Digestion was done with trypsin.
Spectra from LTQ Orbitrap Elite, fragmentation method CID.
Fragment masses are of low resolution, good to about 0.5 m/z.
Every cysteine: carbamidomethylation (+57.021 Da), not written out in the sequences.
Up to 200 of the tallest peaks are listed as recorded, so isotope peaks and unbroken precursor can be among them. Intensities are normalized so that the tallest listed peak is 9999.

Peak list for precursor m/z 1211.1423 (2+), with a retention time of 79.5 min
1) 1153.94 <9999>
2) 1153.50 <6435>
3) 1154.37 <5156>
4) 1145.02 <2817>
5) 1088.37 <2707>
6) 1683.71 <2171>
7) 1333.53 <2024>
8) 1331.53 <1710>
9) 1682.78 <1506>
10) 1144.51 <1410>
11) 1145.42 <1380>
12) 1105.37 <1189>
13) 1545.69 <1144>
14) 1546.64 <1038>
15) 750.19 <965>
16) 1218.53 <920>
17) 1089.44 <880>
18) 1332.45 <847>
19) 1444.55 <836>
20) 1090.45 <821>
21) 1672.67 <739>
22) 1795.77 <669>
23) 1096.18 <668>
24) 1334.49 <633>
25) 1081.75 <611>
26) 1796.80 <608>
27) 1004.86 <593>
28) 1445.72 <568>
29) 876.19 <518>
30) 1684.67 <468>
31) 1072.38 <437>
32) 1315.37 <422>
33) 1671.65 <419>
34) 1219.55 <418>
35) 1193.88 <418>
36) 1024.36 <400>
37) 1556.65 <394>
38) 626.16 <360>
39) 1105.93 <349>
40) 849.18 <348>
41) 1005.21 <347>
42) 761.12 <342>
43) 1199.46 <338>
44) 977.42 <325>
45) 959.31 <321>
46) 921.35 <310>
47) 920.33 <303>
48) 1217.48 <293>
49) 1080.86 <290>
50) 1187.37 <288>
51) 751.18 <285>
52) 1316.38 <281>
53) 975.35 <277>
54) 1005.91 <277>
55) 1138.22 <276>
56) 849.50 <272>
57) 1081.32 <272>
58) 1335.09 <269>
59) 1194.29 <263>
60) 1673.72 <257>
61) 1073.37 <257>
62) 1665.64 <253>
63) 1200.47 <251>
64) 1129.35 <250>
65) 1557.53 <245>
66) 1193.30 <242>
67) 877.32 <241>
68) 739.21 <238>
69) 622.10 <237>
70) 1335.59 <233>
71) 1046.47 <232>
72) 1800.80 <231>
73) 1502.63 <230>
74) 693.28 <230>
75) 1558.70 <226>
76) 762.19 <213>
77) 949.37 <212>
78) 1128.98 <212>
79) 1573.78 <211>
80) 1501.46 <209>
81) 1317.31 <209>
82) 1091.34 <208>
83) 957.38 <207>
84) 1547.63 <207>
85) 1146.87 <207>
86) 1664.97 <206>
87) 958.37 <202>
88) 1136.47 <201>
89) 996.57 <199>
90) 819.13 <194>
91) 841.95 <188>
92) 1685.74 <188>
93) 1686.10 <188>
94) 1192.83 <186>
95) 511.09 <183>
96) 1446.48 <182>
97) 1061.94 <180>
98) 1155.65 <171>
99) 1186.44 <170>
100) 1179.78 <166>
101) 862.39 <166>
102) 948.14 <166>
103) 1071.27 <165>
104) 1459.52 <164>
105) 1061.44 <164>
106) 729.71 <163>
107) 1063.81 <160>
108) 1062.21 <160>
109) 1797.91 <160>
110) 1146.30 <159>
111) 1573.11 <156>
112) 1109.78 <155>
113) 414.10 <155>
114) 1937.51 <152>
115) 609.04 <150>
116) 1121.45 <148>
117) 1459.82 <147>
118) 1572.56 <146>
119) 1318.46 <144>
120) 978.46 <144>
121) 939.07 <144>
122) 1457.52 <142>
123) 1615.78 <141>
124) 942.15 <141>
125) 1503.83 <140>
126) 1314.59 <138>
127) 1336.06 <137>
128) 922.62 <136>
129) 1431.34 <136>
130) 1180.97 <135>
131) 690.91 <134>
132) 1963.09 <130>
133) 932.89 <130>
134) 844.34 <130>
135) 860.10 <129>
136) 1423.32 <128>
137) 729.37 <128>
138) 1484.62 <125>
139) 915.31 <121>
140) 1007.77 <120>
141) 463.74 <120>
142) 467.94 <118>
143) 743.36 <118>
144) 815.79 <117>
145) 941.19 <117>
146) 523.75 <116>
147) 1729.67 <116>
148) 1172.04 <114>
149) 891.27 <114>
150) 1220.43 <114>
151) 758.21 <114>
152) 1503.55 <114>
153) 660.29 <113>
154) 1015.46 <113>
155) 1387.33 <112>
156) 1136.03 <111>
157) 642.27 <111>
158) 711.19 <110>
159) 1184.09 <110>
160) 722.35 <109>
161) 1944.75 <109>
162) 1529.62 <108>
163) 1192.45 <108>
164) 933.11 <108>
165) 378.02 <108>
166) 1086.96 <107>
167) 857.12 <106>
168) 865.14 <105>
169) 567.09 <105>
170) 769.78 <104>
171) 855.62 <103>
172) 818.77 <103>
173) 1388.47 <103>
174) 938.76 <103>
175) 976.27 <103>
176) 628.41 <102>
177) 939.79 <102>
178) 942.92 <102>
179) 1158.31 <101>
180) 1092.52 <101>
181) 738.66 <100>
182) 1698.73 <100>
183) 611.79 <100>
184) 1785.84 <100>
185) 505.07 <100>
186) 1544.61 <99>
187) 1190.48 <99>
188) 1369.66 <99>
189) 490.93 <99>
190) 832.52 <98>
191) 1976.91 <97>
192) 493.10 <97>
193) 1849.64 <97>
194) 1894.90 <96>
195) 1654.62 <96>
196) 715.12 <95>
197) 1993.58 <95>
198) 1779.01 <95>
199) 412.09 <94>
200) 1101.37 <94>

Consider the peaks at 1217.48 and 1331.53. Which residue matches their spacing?
The match is asparagine (N): gap 114.05, residue mass 114.04.

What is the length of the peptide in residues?
Residues: 23.

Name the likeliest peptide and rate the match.
1. DPSINVIHTINEPAAVGAYQALK: 0.99

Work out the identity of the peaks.
y5 at 622.10 | b6 at 626.16 | y6 at 693.28 | b7 at 739.21 | y7 at 750.19 | y7 isotope at 751.18 | b8 at 876.19 | b8 isotope at 877.32 | y9 at 920.33 | a9 at 949.37 | b9-18 at 959.31 | b9 at 977.42 | b9 isotope at 978.46 | y19^2+ at 1004.86 | y11 at 1088.37 | y11 isotope at 1089.44 | b10 at 1090.45 | b10 isotope at 1091.34 | y21^2+ at 1105.37 | y22-18^2+ at 1144.51 | y22^2+ at 1153.94 | b11-17 at 1187.37 | y12-18 at 1199.46 | y12 at 1217.48 | y13 at 1331.53 | y13 isotope at 1332.45 | b12 at 1333.53 | b12 isotope at 1334.49 | y14 at 1444.55 | y14 isotope at 1445.72 | y15 at 1545.69 | y15 isotope at 1546.64 | y16-17 at 1665.64 | b16 at 1671.65 | y16 at 1682.78 | y17 at 1795.77 | y17 isotope at 1796.80

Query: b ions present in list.
b6, b7, b8, b9, b10, b12 and b16.

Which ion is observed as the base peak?
m/z 1153.94, ion y22^2+, the last 22 residues (PSINVIHTINEPAAVGAYQALK), charge 2+.